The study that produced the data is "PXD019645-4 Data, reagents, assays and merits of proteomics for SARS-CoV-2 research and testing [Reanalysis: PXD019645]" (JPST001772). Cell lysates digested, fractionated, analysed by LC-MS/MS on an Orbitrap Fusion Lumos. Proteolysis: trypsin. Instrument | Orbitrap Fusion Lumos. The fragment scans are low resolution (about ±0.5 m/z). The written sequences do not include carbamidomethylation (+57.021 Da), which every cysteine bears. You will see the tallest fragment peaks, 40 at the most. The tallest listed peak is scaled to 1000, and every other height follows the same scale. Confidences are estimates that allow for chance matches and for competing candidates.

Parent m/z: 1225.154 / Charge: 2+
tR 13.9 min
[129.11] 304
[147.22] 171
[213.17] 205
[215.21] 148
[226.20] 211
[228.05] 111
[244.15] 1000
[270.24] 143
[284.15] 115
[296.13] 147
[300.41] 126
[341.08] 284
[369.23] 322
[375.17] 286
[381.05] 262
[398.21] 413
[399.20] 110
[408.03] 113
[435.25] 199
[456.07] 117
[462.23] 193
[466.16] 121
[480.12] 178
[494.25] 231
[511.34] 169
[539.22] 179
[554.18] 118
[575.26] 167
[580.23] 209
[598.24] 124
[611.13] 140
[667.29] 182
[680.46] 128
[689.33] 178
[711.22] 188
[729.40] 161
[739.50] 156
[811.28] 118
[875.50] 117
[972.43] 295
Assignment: LEGPDVSLKGPGVDLPSVNLSMPK (0.90)
Modifications: none | Molecular formula: C108H181N27O35S | Cleavages seen: 10 of 23 | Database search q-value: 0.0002 | Measured neutral mass: 2448.293 Da | Residues whose order the peaks leave open: L1-V6, S7-L8, K9-L15, S17-V18
Identified fragments:
129.11 y(1)-H2O
147.22 y(1)
215.21 a(2)
226.20 y(2)-H2O
244.15 y(2)
369.23 a(4)
375.17 y(3)
462.23 y(4)
494.25 b(5)-H2O
575.26 y(5)
611.13 b(6)
689.33 y(6)
739.50 b(15)++
811.28 b(8)
875.50 y(8)
972.43 y(9)